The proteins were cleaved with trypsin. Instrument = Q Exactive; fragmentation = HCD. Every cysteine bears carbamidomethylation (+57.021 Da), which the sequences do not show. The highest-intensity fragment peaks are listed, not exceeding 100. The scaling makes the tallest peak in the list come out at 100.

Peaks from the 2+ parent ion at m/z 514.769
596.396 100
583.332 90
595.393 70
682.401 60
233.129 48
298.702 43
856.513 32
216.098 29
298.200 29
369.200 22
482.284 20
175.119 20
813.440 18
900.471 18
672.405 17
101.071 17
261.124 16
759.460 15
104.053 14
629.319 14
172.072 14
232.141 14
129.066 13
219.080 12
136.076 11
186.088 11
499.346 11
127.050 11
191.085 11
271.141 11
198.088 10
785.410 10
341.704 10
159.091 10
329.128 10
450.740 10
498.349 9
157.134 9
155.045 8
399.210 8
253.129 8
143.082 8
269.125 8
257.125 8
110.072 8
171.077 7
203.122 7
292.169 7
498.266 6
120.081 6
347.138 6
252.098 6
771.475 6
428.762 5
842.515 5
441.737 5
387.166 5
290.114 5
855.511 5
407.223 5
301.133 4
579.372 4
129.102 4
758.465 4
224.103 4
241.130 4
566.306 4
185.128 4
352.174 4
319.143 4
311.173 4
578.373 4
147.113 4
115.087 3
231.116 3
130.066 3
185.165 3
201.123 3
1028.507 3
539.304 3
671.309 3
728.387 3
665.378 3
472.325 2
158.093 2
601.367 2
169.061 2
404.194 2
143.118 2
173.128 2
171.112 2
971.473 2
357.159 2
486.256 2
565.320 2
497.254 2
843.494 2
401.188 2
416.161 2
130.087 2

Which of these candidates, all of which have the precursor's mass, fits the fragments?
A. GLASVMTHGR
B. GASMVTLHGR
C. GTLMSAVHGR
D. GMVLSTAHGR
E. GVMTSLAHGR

Choose B, GASMVTLHGR.

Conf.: 99%
What each peak is: y1 = 175.12, y2 = 232.14, y3 = 369.20, y4 = 482.28, y5 = 583.33, y5++ = 292.17, y6 = 682.40, y6++ = 341.70, y7 = 813.44, y7++ = 407.22, y8 = 900.47, y8++ = 450.74, y9++ = 486.26, b2 = 129.07, b3 = 216.10, b4 = 347.14, y1-NH3 = 158.09, y3-NH3 = 352.17, y5-H2O = 565.32, y5-NH3 = 566.31, y6-NH3 = 665.38, y8-H2O++ = 441.74, b3-H2O = 198.09, b4-H2O = 329.13, a2 = 101.07, a4 = 319.14, immonium M = 104.05, immonium H = 110.07